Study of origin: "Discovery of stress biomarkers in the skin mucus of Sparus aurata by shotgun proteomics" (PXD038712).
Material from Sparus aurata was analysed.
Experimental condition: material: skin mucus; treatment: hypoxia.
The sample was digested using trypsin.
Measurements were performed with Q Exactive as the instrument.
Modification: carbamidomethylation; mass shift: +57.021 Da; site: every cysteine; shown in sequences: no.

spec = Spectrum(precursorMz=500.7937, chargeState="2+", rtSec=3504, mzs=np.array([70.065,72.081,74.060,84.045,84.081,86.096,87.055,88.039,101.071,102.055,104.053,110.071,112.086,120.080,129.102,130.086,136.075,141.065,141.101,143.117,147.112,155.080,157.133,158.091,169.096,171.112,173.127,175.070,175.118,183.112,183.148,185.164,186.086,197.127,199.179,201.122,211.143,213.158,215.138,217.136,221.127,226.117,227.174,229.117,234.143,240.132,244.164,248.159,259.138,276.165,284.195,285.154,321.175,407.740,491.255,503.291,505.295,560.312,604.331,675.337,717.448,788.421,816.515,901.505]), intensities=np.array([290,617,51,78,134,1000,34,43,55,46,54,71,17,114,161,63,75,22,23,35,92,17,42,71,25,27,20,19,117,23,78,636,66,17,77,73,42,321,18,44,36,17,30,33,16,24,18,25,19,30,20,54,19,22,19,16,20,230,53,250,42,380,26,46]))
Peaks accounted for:
ion	m/z
imm L/I	86.096
a2	185.164
imm V	72.081
y7	788.421
b2	213.158
imm P	70.065
y1-H2O	129.102
imm K-NH3	84.081
y1	147.112
imm E-H2O	84.045
y1-NH3	130.086
imm T	74.060
imm E	102.055
y8	901.505
b5-H2O(2+)	276.165
y2	244.164
imm R-NH3	112.086
Peptide candidates:
1. VLREATSPK, probability 70%
Measured neutral mass: 999.573 Da
Further peaks fit a co-eluting peptide: NAVIVALSSK [z=2] - b2 186.086, y2 234.143, b3 285.154, y3 321.175, y5 505.295, y7 717.448, y8 816.515